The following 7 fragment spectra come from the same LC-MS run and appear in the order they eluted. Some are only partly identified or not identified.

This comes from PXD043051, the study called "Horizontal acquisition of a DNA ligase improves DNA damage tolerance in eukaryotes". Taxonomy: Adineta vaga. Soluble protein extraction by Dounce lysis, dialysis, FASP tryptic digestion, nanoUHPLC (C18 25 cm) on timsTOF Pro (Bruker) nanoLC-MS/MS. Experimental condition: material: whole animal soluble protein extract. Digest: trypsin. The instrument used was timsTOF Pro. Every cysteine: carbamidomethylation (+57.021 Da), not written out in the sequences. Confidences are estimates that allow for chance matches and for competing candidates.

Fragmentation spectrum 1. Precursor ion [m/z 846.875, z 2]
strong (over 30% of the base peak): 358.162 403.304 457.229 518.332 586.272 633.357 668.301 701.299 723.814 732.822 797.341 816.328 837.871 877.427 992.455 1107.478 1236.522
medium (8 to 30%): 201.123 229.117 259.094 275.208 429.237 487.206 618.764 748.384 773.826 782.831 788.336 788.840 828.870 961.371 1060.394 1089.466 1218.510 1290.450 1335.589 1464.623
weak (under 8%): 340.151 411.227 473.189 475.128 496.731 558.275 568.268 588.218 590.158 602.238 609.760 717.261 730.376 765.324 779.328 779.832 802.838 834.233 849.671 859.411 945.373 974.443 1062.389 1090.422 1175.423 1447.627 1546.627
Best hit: VEEVEDDEDDDKKK
Match confidence: 98%
Theoretical neutral mass: 1691.7374 Da | Bond coverage: 13 of 13
Labelled peaks:
| m/z | ion |
|---|---|
| 201.123 | a2 |
| 229.117 | b2 |
| 259.094 | internal-EE |
| 275.208 | y2 |
| 340.151 | b3-H2O |
| 358.162 | b3 |
| 403.304 | y3 |
| 429.237 | a4 |
| 457.229 | b4 |
| 473.189 | internal-EVED |
| 475.128 | internal-DDED |
| 487.206 | internal-EEVE |
| 496.731 | y8 2+ |
| 518.332 | y4 |
| 558.275 | a5 |
| 568.268 | b5-H2O |
| 586.272 | b5 |
| 609.760 | y10-H2O 2+ |
| 618.764 | y10 2+ |
| 633.357 | y5 |
| 668.301 | y11 2+ |
| 701.299 | b6 |
| 723.814 | y12-H2O 2+ |
| 730.376 | y6-H2O |
| 732.822 | y12 2+ |
| 748.384 | y6 |
| 773.826 | b13 2+ |
| 788.336 | y13-H2O 2+ |
| 788.840 | y13-H2O 2+ isotope |
| 797.341 | y13 2+ |
| 816.328 | b7 |
| 837.871 | precursor-H2O 2+ |
| 859.411 | y7-H2O |
| 877.427 | y7 |
| 945.373 | b8 |
| 974.443 | y8-H2O |
| 992.455 | y8 |
| 1060.394 | b9 |
| 1089.466 | y9-H2O |
| 1107.478 | y9 |
| 1175.423 | b10 |
| 1218.510 | y10-H2O |
| 1236.522 | y10 |
| 1290.450 | b11 |
| 1335.589 | y11 |
| 1464.623 | y12 |
| 1546.627 | b13 |

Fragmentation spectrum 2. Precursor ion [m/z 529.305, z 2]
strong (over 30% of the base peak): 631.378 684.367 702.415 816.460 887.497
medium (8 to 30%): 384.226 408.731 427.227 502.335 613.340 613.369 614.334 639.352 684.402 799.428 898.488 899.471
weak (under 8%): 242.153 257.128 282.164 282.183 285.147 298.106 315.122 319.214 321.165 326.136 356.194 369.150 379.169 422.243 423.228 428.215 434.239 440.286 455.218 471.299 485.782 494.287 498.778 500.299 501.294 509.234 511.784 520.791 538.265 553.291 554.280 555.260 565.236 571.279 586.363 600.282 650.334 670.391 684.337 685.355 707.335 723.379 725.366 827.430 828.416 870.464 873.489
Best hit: LQNALNKEK
Match confidence: 45%
Not ruled out: LGANAIVGSQK (confidence 5%); something else (confidence 50%)
Labelled peaks, taking the likeliest candidate:
| m/z | ion |
|---|---|
| 242.153 | b2 |
| 356.194 | b3 |
| 408.731 | y7 2+ |
| 427.227 | b4 |
| 520.791 | precursor-NH3 2+ |
| 613.369 | y5-H2O |
| 631.378 | y5 |
| 684.402 | y6-H2O |
| 702.415 | y6 |
| 799.428 | y7-NH3 |
| 816.460 | y7 |

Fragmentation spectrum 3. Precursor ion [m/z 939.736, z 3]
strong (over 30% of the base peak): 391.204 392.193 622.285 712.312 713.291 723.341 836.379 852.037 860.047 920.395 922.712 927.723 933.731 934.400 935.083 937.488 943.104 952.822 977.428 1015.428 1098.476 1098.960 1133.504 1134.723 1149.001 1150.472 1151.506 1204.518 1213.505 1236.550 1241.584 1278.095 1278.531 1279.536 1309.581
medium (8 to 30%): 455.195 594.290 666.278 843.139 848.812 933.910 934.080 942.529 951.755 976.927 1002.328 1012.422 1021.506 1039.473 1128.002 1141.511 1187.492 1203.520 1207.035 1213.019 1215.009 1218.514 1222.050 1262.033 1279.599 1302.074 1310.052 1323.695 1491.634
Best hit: no peptide assigned

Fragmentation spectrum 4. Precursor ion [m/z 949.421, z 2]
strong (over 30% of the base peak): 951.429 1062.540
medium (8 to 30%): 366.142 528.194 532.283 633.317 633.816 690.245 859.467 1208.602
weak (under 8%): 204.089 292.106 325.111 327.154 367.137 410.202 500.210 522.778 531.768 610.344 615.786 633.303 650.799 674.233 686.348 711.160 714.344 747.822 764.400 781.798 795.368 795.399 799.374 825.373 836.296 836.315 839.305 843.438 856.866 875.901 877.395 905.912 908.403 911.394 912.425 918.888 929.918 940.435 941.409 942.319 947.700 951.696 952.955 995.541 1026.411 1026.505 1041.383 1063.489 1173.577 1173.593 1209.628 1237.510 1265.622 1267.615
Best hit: no peptide assigned

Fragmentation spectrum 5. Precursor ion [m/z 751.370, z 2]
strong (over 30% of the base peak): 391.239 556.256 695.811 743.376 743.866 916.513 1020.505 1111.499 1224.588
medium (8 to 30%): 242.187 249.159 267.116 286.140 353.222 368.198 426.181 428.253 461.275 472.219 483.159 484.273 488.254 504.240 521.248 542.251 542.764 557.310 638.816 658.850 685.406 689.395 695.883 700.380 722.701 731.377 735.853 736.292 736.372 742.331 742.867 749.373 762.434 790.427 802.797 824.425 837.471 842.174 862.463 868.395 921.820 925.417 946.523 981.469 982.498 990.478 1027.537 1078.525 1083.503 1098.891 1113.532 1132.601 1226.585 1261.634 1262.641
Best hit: SYNRPSYGWLMK
Match confidence: 65%
Not ruled out: something else (confidence 35%)
Labelled peaks:
| m/z | ion |
|---|---|
| 391.239 | y3 |
| 521.248 | b4 |
| 556.256 | b9 2+ |
| 868.395 | b7 |
| 925.417 | b8 |
| 1083.503 | a9 |
| 1111.499 | b9 |
| 1224.588 | b10 |

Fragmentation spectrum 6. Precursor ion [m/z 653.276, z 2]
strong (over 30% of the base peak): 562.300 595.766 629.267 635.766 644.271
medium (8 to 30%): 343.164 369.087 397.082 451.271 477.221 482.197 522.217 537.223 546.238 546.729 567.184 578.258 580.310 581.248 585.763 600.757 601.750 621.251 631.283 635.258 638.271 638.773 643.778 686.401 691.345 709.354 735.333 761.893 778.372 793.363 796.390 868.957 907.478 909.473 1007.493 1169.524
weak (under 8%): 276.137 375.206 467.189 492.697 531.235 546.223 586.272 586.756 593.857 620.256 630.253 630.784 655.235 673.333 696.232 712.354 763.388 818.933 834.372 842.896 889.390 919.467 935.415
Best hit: not identified

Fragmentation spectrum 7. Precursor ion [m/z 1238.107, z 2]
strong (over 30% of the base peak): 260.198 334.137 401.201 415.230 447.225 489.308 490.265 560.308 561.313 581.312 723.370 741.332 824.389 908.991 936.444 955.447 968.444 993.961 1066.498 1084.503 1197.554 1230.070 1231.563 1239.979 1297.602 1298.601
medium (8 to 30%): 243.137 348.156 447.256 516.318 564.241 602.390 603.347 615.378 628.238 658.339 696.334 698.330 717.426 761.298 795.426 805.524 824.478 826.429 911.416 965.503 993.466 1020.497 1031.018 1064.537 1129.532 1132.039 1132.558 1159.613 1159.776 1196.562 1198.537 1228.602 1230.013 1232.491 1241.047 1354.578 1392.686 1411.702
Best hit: no reliable match
Part of the spectrum fits: GFEIIYMTEPIDEYCVQQLK (2+, m/z 1238.60): y2 260.198, b3 334.137, b4 447.225, y4 516.318, b5 560.308, b6 723.370, b9 1084.503, y11 1392.686